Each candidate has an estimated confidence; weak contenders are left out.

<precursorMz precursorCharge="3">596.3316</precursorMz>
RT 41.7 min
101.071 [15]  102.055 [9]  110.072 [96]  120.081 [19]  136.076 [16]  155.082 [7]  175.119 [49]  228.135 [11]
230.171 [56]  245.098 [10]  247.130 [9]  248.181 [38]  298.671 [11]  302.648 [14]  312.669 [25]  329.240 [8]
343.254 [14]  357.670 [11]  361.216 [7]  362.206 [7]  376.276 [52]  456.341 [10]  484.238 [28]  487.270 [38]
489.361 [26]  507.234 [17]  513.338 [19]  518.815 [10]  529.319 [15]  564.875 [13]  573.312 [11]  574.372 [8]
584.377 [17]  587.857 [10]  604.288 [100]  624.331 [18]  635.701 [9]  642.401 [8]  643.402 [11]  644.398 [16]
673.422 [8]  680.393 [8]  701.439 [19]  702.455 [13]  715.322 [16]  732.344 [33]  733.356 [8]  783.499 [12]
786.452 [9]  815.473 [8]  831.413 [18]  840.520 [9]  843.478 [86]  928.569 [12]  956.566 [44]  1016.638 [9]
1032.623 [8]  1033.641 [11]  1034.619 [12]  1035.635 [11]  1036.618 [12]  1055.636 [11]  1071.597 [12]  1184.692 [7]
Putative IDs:
  (+229.16)-LLESGGGLVQPGGSMR | 99%
Mods: a TMT 6/10/11-plex tag on the N-terminus
Theoretical neutral mass: 1785.9610 Da
Bond coverage: 9 of 15
Precursor neutral mass: 1785.973 Da
Order taken from the database: E3-G6, G12-M15
Labelled peaks: {"immonium Q": 101.07, "immonium E": 102.06, "y1": 175.12, "internal GGL": 228.14, "cleaved tag": 230.17, "y6 2+": 302.65, "b1": 343.25, "y7-H2O 2+": 357.67, "b2": 456.34, "y5": 507.23, "y6": 604.29, "y7-NH3": 715.32, "y7": 732.34, "b6": 786.45, "y8": 831.41, "b7": 843.48, "a8": 928.57, "b8": 956.57, "b9": 1055.64}

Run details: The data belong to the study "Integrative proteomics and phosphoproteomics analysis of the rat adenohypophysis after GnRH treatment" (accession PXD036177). Source organism: Rattus norvegicus. Sample conditions: material: adenohypophysis; multiplexed conditions: negative control and GnRH (gonadorelin) treated. The protein sample was treated with trypsin for digestion. Recorded with HCD fragmentation (instrument: Q Exactive HF).